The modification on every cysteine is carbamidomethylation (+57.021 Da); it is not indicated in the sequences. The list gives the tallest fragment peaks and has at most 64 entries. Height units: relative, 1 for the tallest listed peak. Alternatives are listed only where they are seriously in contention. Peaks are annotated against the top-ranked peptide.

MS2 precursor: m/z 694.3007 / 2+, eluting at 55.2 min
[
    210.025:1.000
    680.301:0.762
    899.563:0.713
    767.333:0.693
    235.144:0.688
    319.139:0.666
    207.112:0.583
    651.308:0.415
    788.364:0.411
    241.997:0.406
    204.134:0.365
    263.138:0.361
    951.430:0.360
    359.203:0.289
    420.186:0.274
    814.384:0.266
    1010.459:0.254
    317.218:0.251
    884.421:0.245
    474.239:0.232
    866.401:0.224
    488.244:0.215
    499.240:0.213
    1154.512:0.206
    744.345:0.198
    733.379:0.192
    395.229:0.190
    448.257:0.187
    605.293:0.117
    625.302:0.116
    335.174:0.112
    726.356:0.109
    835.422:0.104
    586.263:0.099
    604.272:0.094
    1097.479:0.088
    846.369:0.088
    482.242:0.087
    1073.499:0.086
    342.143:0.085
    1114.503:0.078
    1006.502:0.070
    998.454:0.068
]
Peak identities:
* 359.20 = y3
* 488.24 = y4
* 651.31 = y5
* 788.36 = y6
* 951.43 = y7
* 1114.50 = y8
Proposed peptide: GSEYYHYESPR, probability 99%
Modifications: none; Chemical formula: C62H82N16O21; Error: +2.0 ppm; Share of listed intensity explained: 14%; Neutral mass: 1386.587 Da; Residues whose order the peaks leave open: G1-E3, S9-R11

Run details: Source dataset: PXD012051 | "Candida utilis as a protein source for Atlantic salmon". Sample species: Salmo salar. Conditions of this sample: material: blood plasma. The proteins had been digested by trypsin. MS instrument: Q Exactive.